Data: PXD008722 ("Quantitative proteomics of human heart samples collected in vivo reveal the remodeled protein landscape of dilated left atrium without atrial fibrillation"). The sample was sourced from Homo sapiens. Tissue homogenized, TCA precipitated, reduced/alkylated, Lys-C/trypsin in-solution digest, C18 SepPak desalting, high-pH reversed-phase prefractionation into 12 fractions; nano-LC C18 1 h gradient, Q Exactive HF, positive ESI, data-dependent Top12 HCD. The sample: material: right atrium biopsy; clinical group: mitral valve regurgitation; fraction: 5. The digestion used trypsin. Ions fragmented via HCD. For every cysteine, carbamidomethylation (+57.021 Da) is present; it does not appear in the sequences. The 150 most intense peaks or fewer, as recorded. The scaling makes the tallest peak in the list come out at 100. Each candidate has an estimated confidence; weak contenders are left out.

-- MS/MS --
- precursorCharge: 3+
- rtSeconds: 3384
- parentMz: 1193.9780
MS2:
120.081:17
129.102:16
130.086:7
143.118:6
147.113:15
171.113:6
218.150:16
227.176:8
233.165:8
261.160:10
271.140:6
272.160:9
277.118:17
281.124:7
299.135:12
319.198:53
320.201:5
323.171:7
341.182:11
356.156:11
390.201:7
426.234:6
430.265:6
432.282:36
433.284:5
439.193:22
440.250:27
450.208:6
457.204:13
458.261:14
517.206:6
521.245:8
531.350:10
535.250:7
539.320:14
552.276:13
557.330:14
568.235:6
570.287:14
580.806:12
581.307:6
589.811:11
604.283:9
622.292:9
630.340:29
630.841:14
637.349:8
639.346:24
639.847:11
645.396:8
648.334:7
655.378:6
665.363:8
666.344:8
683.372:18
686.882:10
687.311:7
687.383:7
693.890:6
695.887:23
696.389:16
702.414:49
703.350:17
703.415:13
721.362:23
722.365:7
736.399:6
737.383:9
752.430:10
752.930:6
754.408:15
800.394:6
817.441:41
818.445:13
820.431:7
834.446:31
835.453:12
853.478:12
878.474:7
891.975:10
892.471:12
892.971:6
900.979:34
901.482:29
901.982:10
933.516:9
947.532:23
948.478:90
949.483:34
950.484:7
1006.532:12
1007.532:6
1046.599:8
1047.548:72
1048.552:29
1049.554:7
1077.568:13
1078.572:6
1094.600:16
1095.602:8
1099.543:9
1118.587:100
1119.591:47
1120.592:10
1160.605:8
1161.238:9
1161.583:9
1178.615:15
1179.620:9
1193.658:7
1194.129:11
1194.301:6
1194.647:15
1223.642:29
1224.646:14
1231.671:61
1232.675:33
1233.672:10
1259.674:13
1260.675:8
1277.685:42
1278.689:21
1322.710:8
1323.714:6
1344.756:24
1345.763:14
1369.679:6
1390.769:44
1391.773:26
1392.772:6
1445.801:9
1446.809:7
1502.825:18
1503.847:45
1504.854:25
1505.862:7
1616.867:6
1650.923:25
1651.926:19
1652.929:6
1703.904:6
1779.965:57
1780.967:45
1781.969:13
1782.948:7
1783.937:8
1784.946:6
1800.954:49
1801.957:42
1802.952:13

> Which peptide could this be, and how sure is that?
GITSVVPSHQATVLLFEPSNGTLLAVMDGNVITAK
ID confidence: 99%

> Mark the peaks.
120.08 immonium F, 129.10 y1-H2O, 130.09 y1-NH3, 143.12 a2, 147.11 y1, 171.11 b2, 218.15 y2, 227.18 LL internal, 233.17 LF-CO internal, 261.16 LF internal, 271.14 GNV internal, 272.16 b3, 277.12 FE internal, 281.12 PSN-H2O internal, 299.14 PSN internal, 319.20 y3, 320.20 y3 iso1, 341.18 b4-H2O, 356.16 PSNG internal, 390.20 LFE internal, 430.27 a5, 432.28 y4, 433.28 y4 iso1, 440.25 b5-H2O, 450.21 PSHQ internal, 457.20 PSNGT internal, 458.26 b5, 521.25 PSHQA internal, 531.35 y5, 539.32 b6-H2O, 557.33 b6, 570.29 PSNGTL internal, 580.81 b12-H2O++, 581.31 b12-H2O++ iso1, 589.81 b12++, 622.29 PSHQAT internal, 630.34 b13-H2O++, 630.84 b13-H2O++ iso1, 639.35 b13++, 639.85 b13++ iso1, 645.40 y6, 686.88 b14-H2O++, 687.38 b14-H2O++ iso1, 695.89 b14++, 696.39 b14++ iso1, 702.41 y7, 703.42 y7 iso1, 752.43 b15++, 752.93 b15++ iso1, 817.44 y8, 818.45 y8 iso1, 878.47 b9, 891.98 y18-H2O++, 892.47 y18-NH3++, 892.97 y18-NH3++ iso1, 900.98 y18++, 901.48 y18++ iso1, 901.98 y18++ iso2, 948.48 y9, 949.48 y9 iso1, 950.48 y9 iso2, 1006.53 b10, 1007.53 b10 iso1, 1047.55 y10, 1048.55 y10 iso1, 1049.55 y10 iso2, 1077.57 b11, 1078.57 b11 iso1, 1118.59 y11, 1119.59 y11 iso1, 1120.59 y11 iso2, 1160.61 b12-H2O, 1178.62 b12, 1179.62 b12 iso1, 1231.67 y12, 1232.68 y12 iso1, 1233.67 y12 iso2, 1259.67 b13-H2O, 1260.68 b13-H2O iso1, 1277.69 b13, 1278.69 b13 iso1, 1344.76 y13, 1345.76 y13 iso1, 1390.77 b14, 1391.77 b14 iso1, 1392.77 b14 iso2, 1445.80 y14, 1446.81 y14 iso1, 1502.83 y15, 1503.85 b15, 1504.85 b15 iso1, 1505.86 b15 iso2, 1616.87 y16, 1650.92 b16, 1651.93 b16 iso1, 1652.93 b16 iso2, 1703.90 y17, 1779.97 b17, 1780.97 b17 iso1, 1781.97 b17 iso2, 1782.95 y18-H2O, 1783.94 y18-H2O iso1, 1784.95 y18-H2O iso2, 1800.95 y18, 1801.96 y18 iso1, 1802.95 y18 iso2